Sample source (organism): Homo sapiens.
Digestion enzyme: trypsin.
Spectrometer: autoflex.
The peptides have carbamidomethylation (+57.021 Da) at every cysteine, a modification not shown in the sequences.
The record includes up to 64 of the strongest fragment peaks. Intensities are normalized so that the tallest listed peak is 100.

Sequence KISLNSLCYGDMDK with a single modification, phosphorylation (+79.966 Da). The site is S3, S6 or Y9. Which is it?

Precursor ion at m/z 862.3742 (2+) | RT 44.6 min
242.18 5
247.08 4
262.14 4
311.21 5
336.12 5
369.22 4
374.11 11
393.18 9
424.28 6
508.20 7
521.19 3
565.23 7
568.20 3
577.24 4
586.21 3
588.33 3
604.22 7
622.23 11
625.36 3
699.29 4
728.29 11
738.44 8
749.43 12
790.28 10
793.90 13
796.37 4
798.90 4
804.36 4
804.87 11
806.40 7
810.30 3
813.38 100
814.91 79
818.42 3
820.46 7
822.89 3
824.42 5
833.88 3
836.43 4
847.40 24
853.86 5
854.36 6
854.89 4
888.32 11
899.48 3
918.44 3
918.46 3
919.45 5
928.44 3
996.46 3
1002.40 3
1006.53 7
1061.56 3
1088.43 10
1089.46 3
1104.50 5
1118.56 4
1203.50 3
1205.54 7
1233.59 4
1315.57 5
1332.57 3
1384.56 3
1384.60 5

A fit to y9 at 1088.43 and y11 at 1315.57 is obtained with S3 and not with S6. y6 at 728.29, y7 at 888.32 and y9 at 1088.43 will fit S3 but will not fit Y9. It sits on S3: KIS[Phospho]LNSLCYGDMDK.

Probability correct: 0.98
Peak labels: 262.14 [y2 +DK], 393.18 [y3 +M], 508.20 [y4 +D], 565.23 [y5 +G], 728.29 [y6 +Y], 888.32 [y7 +C], 1088.43 [y9 +SL], 1315.57 [y11 +LN], 242.18 [b2 +KI], 836.43 [b7], 996.46 [b8 +C], 1384.60 [y12-H3PO4], 311.21 [b3-H3PO4], 424.28 [b4-H3PO4], 625.36 [b6-H3PO4], 738.44 [b7-H3PO4], 818.42 [b7-H2O], 1061.56 [b9-H3PO4], 1118.56 [b10-H3PO4], 1233.59 [b11-H3PO4], 813.38 [parent-H3PO4++], 853.86 [parent-NH3++], 336.12 [internal-YGD]